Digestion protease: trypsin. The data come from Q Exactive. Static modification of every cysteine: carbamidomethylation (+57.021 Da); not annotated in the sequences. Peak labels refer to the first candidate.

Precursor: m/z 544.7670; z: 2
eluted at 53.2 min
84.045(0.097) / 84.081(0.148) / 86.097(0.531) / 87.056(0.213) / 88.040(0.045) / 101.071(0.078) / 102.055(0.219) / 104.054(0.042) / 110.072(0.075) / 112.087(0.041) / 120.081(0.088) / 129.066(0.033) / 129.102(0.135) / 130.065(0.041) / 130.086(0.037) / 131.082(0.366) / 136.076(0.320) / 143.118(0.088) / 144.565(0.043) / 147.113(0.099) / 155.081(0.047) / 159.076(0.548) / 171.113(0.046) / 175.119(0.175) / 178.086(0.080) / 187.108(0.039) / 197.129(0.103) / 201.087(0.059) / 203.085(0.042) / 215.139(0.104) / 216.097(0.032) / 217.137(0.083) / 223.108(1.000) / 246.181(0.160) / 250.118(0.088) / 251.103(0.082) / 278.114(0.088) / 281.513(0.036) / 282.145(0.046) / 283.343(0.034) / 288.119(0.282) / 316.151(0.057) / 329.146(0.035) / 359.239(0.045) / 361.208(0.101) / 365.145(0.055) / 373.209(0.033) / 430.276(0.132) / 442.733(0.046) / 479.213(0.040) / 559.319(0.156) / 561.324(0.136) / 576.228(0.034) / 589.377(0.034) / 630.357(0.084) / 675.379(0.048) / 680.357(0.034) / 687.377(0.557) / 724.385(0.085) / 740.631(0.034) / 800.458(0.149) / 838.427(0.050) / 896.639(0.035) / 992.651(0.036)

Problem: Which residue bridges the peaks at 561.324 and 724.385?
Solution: Spacing 163.061 -> tyrosine (Y), residue mass 163.063.

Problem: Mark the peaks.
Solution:
147.113 y1 +K
246.181 y2 +V
361.208 y3 +D
561.324 y5 +SL
724.385 y6 +Y
838.427 y7 +N
251.103 b2 +SY
365.145 b3 +N
129.102 y1-H2O
130.086 y1-NH3
223.108 a2
316.151 internal-SLD
479.213 internal-YSLD
84.081 imm(K-NH3)
86.097 imm(L/I)
87.056 imm(N)
88.040 imm(D)
136.076 imm(Y)

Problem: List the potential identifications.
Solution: SYNYSLDVK
Conf.: almost certain
Looks chimeric with: SAEIGAEALAR (2+, m/z 544.29): b2 159.076, y1 175.119, b3 288.119, y3 359.239, y4 430.276, y5 559.319, y6 630.357, y7 687.377, y8 800.458